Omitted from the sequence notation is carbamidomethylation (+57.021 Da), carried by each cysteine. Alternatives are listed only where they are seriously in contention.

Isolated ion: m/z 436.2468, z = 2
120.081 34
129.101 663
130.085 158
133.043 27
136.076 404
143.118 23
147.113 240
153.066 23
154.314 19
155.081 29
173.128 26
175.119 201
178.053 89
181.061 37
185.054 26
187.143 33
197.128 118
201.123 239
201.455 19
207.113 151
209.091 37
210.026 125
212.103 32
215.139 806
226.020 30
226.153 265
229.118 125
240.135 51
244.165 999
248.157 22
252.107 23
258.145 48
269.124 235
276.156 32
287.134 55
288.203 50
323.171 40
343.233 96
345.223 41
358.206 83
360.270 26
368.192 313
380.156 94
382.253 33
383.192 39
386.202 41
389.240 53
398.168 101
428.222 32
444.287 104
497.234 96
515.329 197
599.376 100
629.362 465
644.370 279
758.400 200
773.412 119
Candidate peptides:
1. LEGGATVPK 0.99
Calculated mass: 870.4811 Da; Explained intensity: 58%; Cleavages seen: 7 of 8; Source protein: F-actin-uncapping protein LRRC16A (Carmil1, Q6EDY6); Location: 1207-1215; Taxon: Mus musculus; Neutral mass: 870.479 Da; Residues whose order the peaks leave open: none
What each peak is: y1-H2O = 129.101, y1-NH3 = 130.085, y1 = 147.113, TV-CO internal = 173.128, VP internal = 197.128, TV internal = 201.123, a2 = 215.139, y2-H2O = 226.153, y2 = 244.165, GGAT internal = 287.134, y3 = 343.233, b5 = 428.222, y4 = 444.287, y5 = 515.329, y7 = 629.362, y8 = 758.400

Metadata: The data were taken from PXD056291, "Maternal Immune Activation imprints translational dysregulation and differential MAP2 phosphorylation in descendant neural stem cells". The sample was sourced from Mus musculus. Sample details: material: neural stem cell line from fetal forebrain. Cleavage enzyme: trypsin. The experiment used Q Exactive as its mass spectrometer.